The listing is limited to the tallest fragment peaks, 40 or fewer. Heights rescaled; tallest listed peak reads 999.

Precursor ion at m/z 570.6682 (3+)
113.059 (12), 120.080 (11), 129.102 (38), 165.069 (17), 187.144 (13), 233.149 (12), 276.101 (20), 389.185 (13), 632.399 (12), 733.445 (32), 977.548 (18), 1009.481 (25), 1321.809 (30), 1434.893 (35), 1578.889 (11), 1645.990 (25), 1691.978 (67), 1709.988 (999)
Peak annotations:
y2 +TL 233.149
y6 632.399
y7 +T 733.445
y12 1321.809
y13 +I 1434.893
b2 +M[+15.9949]Q 276.101
b3 +I 389.185
b8 977.548
b14 1578.889
precursor 1709.988
F immonium 120.080
Interpretation: M[+15.9949]QIFVKTLTGKTITL - 90%
Calculated mass: 1708.9797 Da; Explained intensity: 86%; Backbone bonds with an ion: 6 of 14; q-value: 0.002; Measured neutral mass: 1708.983 Da

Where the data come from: Sample: Homo sapiens. Sample details: run type: fraction series; strain: SK-N-MC expressing HLA-A*02:01; material: cells; health: Ewing sarcoma; treatment: untreated; extract: HLA class I peptides (bb7.2 immunoprecipitation); fraction: 2. The peptides were not produced by a protease digestion step. Acquisition instrument: Orbitrap Fusion.